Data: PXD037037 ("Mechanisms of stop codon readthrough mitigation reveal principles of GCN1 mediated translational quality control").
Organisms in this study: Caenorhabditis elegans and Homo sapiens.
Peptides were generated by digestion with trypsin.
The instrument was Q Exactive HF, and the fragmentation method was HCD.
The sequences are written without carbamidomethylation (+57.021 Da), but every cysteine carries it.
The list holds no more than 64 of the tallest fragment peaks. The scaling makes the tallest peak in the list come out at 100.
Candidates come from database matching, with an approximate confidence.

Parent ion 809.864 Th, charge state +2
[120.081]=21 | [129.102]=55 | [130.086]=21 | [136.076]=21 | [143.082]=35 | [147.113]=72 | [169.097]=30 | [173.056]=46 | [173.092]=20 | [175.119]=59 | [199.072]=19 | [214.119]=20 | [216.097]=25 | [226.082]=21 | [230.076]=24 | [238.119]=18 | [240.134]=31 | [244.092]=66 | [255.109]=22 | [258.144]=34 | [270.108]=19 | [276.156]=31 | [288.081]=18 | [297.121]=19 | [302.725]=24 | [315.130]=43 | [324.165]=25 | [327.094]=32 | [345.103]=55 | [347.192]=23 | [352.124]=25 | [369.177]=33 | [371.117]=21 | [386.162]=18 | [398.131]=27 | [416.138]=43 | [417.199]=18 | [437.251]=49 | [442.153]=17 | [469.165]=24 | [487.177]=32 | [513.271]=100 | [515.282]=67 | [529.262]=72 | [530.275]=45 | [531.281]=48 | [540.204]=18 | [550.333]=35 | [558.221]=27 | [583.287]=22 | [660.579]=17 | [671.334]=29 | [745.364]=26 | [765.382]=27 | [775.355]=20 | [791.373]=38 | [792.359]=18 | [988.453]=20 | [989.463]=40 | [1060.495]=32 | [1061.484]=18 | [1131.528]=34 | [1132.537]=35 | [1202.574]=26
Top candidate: GDGDAAAATTDAAP(ox)AAEK 0.70
Peak identities:
[120.081]=21 [unknown] | [129.102]=55 [y1-H2O] | [130.086]=21 [y1-NH3] | [136.076]=21 [unknown] | [143.082]=35 [unknown] | [147.113]=72 [y1] | [169.097]=30 [unknown] | [173.056]=46 [b2] | [173.092]=20 [unknown] | [175.119]=59 [unknown] | [199.072]=19 [unknown] | [214.119]=20 [int(AAA)] | [216.097]=25 [unknown] | [226.082]=21 [unknown] | [230.076]=24 [b3] | [238.119]=18 [unknown] | [240.134]=31 [unknown] | [244.092]=66 [int(GDA)] | [255.109]=22 [unknown] | [258.144]=34 [y2-H2O] | [270.108]=19 [unknown] | [276.156]=31 [y2] | [288.081]=18 [int(DGD)] | [297.121]=19 [unknown] | [302.725]=24 [unknown] | [315.130]=43 [int(GDAA)] | [324.165]=25 [unknown] | [327.094]=32 [b4-H2O] | [345.103]=55 [b4] | [347.192]=23 [y3] | [352.124]=25 [unknown] | [369.177]=33 [unknown] | [371.117]=21 [unknown] | [386.162]=18 [unknown] | [398.131]=27 [b5-H2O] | [416.138]=43 [b5] | [417.199]=18 [unknown] | [437.251]=49 [unknown] | [442.153]=17 [unknown] | [469.165]=24 [b6-H2O] | [487.177]=32 [b6] | [513.271]=100 [y5-H2O] | [515.282]=67 [unknown] | [529.262]=72 [unknown] | [530.275]=45 [unknown] | [531.281]=48 [y5] | [540.204]=18 [b7-H2O] | [550.333]=35 [unknown] | [558.221]=27 [b7] | [583.287]=22 [unknown] | [660.579]=17 [unknown] | [671.334]=29 [unknown] | [745.364]=26 [unknown] | [765.382]=27 [unknown] | [775.355]=20 [unknown] | [791.373]=38 [unknown] | [792.359]=18 [unknown] | [988.453]=20 [unknown] | [989.463]=40 [unknown] | [1060.495]=32 [unknown] | [1061.484]=18 [unknown] | [1131.528]=34 [unknown] | [1132.537]=35 [y12] | [1202.574]=26 [unknown]